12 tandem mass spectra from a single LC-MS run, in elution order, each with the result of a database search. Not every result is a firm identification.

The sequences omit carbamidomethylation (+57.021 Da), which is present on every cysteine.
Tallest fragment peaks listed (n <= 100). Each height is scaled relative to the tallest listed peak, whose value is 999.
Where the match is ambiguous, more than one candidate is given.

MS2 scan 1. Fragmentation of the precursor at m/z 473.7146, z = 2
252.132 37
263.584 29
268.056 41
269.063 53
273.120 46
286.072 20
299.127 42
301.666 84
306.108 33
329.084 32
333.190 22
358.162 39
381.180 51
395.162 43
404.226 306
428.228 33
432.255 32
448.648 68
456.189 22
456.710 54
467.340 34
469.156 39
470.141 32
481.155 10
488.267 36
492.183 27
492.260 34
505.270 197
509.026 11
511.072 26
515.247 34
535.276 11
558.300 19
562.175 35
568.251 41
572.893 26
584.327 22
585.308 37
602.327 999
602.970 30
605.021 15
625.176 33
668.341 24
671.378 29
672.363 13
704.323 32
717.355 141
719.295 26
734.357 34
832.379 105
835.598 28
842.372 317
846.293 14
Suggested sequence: no confident match

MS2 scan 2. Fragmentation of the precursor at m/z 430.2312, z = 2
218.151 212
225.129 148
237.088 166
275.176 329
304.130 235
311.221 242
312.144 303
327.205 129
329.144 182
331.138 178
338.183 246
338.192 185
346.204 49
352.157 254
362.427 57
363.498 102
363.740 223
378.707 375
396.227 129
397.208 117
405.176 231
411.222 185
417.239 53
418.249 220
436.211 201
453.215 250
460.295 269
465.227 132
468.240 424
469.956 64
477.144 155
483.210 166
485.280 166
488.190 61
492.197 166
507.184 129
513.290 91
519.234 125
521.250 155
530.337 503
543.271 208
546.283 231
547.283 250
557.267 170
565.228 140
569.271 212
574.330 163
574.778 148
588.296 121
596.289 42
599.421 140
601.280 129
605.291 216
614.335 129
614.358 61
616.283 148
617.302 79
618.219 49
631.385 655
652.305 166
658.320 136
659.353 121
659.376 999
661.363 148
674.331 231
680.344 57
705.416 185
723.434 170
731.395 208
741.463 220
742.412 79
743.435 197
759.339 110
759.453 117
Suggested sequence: unknown

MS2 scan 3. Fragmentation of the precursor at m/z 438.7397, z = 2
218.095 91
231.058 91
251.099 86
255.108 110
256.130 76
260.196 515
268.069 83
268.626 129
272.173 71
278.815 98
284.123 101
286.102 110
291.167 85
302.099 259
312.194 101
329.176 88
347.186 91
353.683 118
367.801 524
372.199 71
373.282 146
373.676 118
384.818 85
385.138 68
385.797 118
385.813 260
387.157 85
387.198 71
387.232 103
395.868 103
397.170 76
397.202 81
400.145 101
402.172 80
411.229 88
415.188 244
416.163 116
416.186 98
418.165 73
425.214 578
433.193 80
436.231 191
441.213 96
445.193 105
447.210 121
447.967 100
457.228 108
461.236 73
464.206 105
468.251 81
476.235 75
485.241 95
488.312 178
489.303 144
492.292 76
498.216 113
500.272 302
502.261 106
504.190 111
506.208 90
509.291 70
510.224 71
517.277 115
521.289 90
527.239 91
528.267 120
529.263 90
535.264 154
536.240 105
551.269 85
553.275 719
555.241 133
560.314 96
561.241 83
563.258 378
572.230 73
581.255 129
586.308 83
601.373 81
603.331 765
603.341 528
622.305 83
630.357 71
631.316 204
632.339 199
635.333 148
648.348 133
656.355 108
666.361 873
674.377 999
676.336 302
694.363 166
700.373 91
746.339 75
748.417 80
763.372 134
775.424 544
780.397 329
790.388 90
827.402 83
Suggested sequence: unassigned

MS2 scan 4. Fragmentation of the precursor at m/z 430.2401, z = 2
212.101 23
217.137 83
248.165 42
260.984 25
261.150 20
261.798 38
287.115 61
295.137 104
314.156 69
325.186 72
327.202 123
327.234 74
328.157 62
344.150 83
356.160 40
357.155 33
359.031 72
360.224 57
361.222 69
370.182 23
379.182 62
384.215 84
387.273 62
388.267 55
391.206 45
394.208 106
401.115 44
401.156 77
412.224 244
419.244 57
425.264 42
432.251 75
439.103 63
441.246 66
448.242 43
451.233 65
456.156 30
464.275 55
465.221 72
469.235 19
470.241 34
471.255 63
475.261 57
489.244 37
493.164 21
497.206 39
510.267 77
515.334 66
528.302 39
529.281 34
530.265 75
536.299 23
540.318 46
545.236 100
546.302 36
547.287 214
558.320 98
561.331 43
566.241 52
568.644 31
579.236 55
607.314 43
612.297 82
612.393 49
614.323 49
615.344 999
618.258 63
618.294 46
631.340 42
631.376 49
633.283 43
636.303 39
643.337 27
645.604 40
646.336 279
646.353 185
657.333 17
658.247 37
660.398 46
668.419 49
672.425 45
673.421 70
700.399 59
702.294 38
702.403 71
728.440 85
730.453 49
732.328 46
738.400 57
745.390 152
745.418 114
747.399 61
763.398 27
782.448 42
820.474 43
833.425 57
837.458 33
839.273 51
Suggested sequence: no confident match

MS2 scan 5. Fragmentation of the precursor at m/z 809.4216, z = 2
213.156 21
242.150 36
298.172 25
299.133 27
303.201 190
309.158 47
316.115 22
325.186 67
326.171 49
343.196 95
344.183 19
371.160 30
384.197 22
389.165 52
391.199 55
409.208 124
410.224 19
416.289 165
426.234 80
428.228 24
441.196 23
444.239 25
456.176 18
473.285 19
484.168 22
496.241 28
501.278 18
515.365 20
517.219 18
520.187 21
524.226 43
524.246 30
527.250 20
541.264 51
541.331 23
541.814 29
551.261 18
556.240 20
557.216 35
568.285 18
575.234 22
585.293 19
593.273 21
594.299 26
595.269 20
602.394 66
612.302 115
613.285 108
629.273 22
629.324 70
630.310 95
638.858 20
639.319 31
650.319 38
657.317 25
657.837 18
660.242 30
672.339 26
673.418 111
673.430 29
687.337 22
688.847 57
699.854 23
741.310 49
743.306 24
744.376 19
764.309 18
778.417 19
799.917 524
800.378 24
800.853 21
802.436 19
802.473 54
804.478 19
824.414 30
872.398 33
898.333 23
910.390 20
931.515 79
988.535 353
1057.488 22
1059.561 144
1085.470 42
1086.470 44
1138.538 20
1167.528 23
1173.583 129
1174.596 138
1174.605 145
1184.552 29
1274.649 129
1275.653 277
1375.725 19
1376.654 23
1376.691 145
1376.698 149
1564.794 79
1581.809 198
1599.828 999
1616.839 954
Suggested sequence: unknown
Some peaks fit a peptide that may have been co-isolated: QITTNAGEEASVIVGK (2+, m/z 808.92): b2 242.150, y3 303.201, b3 343.196, y4 416.289, b6 629.324, y9 931.515, y10 988.535

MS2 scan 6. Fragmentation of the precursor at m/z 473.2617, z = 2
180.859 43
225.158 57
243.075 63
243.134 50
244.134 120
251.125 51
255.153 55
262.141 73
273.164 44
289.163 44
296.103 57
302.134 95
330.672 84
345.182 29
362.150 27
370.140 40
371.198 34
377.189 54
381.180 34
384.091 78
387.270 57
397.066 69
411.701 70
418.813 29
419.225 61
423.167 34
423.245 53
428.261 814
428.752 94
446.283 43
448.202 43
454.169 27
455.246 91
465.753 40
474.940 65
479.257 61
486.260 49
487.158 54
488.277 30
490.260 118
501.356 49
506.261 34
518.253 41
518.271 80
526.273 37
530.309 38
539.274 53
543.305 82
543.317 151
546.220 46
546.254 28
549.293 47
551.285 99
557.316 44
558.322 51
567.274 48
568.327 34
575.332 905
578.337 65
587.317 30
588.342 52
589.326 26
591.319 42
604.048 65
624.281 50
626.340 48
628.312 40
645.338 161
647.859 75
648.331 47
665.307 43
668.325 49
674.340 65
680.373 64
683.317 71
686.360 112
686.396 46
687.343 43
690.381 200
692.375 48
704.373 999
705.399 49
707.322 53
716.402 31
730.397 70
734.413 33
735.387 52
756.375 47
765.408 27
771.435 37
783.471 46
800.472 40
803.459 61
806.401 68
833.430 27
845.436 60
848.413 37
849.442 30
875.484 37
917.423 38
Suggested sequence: unknown

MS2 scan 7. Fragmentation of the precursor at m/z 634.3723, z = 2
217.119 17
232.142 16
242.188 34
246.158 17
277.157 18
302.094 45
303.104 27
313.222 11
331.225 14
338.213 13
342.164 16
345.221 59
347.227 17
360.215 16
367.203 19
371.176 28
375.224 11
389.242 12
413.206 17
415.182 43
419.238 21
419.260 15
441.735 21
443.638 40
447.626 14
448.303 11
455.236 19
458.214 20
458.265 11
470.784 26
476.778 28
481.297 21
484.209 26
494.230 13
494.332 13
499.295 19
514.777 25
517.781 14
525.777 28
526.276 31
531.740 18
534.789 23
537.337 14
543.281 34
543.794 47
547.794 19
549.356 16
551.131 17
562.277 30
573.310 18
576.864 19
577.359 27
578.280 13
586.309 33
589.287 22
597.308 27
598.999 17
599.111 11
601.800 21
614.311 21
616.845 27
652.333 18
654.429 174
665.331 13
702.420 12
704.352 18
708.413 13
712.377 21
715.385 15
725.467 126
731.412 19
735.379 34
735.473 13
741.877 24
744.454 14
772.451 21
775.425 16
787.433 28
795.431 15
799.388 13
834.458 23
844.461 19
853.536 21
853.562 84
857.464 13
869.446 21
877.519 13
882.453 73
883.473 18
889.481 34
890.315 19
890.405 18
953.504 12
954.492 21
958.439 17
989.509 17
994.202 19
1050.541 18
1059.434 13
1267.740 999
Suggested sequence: no confident match

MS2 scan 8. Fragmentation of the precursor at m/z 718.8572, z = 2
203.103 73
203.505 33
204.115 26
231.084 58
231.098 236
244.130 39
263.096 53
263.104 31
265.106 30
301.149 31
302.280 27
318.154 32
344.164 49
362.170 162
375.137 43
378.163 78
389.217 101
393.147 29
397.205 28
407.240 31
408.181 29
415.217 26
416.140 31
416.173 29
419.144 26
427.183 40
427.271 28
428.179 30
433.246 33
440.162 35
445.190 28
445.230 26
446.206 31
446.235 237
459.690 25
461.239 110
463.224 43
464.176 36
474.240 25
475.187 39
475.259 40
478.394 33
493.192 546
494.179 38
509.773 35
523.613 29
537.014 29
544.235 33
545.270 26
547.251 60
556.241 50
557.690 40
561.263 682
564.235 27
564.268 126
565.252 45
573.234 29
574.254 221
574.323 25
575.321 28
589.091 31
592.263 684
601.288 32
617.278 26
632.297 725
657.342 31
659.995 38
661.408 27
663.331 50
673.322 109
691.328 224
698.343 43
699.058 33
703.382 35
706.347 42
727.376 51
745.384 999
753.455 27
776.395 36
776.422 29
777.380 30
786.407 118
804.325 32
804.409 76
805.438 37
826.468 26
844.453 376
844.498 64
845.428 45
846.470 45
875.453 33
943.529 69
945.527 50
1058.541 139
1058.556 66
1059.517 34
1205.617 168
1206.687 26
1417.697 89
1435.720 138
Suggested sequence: none found
Some peaks fit a peptide that may have been co-isolated: TEFDVVLADGGANK (2+, m/z 718.35): b2 231.098, b3 378.163, y4 389.217, y5 446.235, b4 493.192, y6 561.263, b5 592.263, y7 632.297, b6 691.328, y8 745.384, b7 804.409, y9 844.453, b8 875.453, y11 1058.541, y12 1205.617

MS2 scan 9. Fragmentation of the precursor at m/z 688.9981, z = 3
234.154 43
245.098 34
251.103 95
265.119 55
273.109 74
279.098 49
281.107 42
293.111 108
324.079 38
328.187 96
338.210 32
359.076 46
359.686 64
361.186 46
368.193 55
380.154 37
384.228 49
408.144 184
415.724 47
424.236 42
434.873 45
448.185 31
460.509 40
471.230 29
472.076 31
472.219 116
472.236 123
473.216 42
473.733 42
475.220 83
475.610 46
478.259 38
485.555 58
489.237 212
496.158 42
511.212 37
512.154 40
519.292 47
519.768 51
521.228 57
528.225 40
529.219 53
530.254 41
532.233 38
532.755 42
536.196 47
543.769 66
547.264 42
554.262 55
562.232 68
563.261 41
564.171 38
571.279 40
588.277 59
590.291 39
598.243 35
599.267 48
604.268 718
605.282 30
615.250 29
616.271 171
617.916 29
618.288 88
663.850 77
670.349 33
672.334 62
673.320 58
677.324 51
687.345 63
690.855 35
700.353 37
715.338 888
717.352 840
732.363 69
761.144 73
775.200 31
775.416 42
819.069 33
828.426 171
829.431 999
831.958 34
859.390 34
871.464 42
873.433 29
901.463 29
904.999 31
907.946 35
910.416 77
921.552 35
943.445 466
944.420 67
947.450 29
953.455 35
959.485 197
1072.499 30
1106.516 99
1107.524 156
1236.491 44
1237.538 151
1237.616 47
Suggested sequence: none found

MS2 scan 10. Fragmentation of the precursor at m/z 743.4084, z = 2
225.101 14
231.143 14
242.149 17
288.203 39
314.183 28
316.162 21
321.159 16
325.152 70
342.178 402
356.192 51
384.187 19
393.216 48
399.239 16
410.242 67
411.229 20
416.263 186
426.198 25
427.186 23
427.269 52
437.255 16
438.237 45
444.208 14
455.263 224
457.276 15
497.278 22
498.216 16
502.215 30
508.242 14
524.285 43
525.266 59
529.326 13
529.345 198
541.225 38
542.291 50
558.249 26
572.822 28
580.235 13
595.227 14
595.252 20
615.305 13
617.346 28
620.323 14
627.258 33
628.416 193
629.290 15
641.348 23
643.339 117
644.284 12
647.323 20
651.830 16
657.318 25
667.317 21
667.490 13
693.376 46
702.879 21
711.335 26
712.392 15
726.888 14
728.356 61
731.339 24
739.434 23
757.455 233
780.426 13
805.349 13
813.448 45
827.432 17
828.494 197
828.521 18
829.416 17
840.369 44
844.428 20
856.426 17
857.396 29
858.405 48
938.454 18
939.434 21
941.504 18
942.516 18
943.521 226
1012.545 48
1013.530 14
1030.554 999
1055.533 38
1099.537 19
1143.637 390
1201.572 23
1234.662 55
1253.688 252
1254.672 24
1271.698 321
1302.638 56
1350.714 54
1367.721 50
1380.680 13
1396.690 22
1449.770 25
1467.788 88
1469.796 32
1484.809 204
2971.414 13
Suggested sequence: unknown
Some peaks fit a peptide that may have been co-isolated: VNQLSDAEVLQIR (2+, m/z 742.91): y2 288.203, b3 342.178, y3 416.263, b4 455.263, y4 529.345, b5 542.291, y5 628.416, b6 657.318, b7 728.356, y6 757.455, y7 828.494, b8 857.396, y8 943.521, y9 1030.554, y10 1143.637, y11 1271.698

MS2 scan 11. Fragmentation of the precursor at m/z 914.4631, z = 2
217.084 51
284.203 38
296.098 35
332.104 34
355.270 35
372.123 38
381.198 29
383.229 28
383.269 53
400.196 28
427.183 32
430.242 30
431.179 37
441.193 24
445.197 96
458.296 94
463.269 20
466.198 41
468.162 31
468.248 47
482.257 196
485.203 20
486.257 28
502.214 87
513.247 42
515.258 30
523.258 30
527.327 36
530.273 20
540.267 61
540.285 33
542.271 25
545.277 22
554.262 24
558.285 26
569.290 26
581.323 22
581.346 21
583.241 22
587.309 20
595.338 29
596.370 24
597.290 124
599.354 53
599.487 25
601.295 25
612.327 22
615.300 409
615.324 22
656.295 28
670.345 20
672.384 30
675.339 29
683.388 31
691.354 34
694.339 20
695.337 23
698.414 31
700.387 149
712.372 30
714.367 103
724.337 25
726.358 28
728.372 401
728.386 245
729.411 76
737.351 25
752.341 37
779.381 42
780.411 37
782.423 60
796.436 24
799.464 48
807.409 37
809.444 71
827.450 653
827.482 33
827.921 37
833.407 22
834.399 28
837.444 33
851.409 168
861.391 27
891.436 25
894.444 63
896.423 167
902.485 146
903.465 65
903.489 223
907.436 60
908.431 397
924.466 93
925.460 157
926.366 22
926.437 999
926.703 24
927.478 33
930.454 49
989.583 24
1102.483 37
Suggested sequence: unidentified

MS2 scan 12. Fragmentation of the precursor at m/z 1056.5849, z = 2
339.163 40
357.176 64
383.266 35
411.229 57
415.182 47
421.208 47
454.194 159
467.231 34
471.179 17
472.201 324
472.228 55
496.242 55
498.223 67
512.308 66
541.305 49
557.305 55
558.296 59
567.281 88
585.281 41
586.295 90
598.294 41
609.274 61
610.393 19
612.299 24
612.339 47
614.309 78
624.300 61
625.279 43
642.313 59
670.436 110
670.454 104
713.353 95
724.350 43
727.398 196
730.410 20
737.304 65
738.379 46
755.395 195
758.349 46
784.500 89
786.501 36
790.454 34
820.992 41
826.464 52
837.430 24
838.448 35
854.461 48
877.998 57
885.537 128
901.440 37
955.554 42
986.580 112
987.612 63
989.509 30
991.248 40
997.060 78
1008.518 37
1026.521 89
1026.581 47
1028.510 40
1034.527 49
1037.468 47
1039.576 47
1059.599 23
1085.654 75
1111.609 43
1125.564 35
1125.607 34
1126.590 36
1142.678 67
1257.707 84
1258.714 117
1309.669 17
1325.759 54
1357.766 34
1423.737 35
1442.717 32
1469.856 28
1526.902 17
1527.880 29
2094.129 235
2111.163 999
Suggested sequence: none found
Some peaks fit a peptide that may have been co-isolated: ELNDLGLVDGVTTNPSLILK (2+, m/z 1056.08): b3 357.176, b4 472.201, b6 642.313, y6 670.454, b7 755.395, b8 854.461, y8 885.537, y10 1085.654, y11 1142.678, y12 1257.707, y14 1469.856

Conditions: The sample was sourced from Brucella abortus. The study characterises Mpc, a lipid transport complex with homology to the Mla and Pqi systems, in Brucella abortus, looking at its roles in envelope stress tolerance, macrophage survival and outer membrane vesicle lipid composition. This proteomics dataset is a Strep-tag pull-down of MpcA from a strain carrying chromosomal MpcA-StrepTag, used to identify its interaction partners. The sample: material: cell lysate; extract: Strep-tag affinity pull-down of MpcA (MagStrep XT beads). Protease for the digest: trypsin. Measurements were performed with timsTOF Pro as the instrument.